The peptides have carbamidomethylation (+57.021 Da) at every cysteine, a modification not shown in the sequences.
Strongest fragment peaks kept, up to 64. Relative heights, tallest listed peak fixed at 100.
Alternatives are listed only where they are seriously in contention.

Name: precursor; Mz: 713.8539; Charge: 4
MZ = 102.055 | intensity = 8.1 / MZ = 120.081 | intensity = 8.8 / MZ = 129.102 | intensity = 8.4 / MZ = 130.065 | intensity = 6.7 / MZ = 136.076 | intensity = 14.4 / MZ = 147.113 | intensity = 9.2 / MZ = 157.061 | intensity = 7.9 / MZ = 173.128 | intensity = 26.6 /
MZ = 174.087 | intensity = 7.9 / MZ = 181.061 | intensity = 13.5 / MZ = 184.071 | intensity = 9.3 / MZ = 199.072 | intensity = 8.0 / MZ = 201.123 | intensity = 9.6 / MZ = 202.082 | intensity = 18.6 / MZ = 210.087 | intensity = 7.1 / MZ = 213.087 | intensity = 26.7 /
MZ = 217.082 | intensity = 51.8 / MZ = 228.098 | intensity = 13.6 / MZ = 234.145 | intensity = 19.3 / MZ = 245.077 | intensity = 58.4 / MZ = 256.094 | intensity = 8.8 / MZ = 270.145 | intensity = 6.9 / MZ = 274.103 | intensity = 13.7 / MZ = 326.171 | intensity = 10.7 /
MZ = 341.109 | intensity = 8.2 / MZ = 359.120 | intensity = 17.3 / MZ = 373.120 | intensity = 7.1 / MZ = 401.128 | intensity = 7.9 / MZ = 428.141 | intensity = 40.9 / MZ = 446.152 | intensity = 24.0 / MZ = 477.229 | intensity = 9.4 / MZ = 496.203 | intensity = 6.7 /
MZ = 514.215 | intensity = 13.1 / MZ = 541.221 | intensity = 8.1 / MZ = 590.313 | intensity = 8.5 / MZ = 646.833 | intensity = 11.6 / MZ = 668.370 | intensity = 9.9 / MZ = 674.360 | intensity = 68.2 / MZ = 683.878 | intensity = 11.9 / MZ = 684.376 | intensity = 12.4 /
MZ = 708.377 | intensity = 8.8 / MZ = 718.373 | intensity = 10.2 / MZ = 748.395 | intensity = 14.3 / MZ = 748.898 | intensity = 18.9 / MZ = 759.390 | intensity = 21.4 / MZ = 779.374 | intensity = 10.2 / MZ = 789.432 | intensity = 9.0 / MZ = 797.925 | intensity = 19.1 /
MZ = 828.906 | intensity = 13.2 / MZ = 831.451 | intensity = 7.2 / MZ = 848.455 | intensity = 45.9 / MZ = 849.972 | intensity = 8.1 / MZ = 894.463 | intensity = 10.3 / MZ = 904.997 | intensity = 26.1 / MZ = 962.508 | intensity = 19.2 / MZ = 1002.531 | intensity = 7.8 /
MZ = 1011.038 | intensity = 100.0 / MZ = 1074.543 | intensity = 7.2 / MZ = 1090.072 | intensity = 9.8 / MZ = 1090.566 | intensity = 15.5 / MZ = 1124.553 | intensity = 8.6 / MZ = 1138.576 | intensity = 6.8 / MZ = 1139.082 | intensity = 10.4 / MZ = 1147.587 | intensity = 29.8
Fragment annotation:
ion	m/z
y1 +K	147.113
y2 +S	234.145
y4 +NE	477.229
y5 +L	590.313
y6 +Q	718.373
y7 +I	831.451
y11 2+	683.878
y12 2+ +E	748.395
y13 2+ +V	797.925
y14 2+ +T	848.455
y15 2+ +I	904.997
y16 2+ +D	962.508
y17 2+ +P	1011.038
y17 3+	674.360
y19 2+ +GT	1090.072
y20 2+ +N(deam)	1147.587
b2 +DE	245.077
b3 +N	359.120
b4 +S	446.152
y1-H2O	129.102
y17-NH3 2+	1002.531
y20-H2O 2+	1138.576
y20-NH3 2+	1139.082
b3-H2O	341.109
b4-H2O	428.141
b5-H2O	541.221
a2	217.082
int. SI-CO	173.128
int. NS-CO	174.087
int. NS-H2O	184.071
int. SI	201.123
int. NS	202.082
int. PD	213.087
int. N(deam)GT-H2O	256.094
int. N(deam)GT	274.103
int. PDI	326.171
imm. E	102.055
y11 2+ isotope	684.376
y12 2+ isotope	748.898
y19 2+ isotope	1090.566
Candidates, best first:
  DENSIN(deam)GTPDITVEIREHIQLNESK [99%]
Chemical formula: C119H194N34O47; Calculated mass: 2851.3836 Da; Mass error: +1.0 ppm; Share of listed intensity explained: 78%; Bonds covered: 18 of 24; Protein match: Glycogen debranching enzyme (AGL, P35573); Residues: 792-816; Organism: Homo sapiens

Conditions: Taxon: Homo sapiens. Recorded for this sample: method: Q Exactive, LC-MS/MS. Protein digestion was performed with trypsin. These are HCD spectra.